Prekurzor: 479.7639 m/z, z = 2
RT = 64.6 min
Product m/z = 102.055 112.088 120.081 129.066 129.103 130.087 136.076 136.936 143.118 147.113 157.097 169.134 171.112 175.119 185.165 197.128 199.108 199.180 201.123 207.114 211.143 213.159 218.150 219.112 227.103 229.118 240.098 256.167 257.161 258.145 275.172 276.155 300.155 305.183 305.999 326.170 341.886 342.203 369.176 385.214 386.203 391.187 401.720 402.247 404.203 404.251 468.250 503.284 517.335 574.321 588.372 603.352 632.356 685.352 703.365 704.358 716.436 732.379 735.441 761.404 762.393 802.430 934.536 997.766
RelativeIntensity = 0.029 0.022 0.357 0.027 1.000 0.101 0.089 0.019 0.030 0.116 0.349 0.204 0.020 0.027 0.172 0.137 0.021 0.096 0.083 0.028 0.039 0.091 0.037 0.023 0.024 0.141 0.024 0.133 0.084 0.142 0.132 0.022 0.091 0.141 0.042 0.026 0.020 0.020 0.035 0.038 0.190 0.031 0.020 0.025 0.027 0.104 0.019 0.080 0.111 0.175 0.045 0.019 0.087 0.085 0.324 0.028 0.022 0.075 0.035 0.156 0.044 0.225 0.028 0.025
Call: [Carbamyl]-IVEAVEQK (very likely)
Modified residues: carbamylation on the N-terminus | Chemical formula: C41H71N11O15 | Theoretical neutral mass: 957.5131 Da | Error: +0.1 ppm | Share of listed intensity explained: 58% | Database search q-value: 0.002 | From protein: Electron transfer protein (prdC, Q17ZZ2) | Order not fixed by the main ion series: V5-E6
Assignments: immonium E 102.06 | a1 129.10 | y1-NH3 130.09 | int AV-CO 143.12 | y1 147.11 | b1 157.10 | int AV 171.11 | int VE-CO 201.12 | int VE 229.12 | b2 256.17 | y2-H2O 257.16 | y2-NH3 258.15 | y2 275.17 | int VEA 300.16 | b3 385.21 | y3-H2O 386.20 | y7^2 401.72 | y4 503.28 | y5 574.32 | y6-H2O 685.35 | y6 703.37 | y7 802.43

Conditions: organism=Clostridioides difficile 630. Sample conditions: strain: 630; material: spores; extract: total spore proteins, urea 8 M. Digestion enzyme: trypsin. MS2 spectra: HCD, acquired on Q Exactive HF.